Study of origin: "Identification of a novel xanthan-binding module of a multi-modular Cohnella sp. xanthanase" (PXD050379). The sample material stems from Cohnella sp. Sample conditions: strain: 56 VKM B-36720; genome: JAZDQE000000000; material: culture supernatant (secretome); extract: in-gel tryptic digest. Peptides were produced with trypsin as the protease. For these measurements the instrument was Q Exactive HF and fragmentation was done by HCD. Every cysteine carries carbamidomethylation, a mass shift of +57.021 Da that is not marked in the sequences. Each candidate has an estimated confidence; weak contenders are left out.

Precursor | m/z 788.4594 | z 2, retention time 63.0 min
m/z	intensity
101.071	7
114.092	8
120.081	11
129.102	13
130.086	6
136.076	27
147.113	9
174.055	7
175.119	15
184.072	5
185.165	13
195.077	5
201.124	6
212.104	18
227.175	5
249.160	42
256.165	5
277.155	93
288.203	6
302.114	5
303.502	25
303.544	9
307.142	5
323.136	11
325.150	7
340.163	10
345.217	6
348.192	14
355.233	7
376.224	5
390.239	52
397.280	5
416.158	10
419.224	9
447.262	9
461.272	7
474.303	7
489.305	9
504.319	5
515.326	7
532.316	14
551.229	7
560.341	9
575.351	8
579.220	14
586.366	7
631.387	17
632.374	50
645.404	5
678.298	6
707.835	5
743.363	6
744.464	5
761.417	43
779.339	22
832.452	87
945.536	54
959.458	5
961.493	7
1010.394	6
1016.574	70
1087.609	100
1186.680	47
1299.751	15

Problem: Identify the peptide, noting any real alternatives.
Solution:
#1 YLLVAALAEGTSVIR | very high

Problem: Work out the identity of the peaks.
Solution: y1 +R at 175.119, y2 +I at 288.203, y4 +SV at 474.303, y5 +T at 575.351, y6 +G at 632.374, y7 +E at 761.417, y8 +A at 832.452, y9 +L at 945.536, y10 +A at 1016.574, y11 +A at 1087.609, y12 +V at 1186.680, b2 +YL at 277.155, b3 +L at 390.239, b4 +V at 489.305, b5 +A at 560.341, b6 +A at 631.387, b7 +L at 744.464, a2 at 249.160, int(LL) at 227.175, int(AAL) at 256.165, int(LVAA) at 355.233, int(LLVA) at 397.280, imm. Y at 136.076

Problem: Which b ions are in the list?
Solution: b2, b3, b4, b5, b6 and b7.

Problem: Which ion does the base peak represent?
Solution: The ion y11 gives the peak at m/z 1087.609; it corresponds to the last 11 residues (AALAEGTSVIR), charge 1+.

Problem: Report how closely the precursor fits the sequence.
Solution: The mass error is +0.7 ppm, as the calculated m/z is 788.4589.

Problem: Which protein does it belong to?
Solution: 3-phosphoshikimate 1-carboxyvinyltransferase (aroA, A0ABT6TJL7, Cohnella hashimotonis), residues 27 to 41.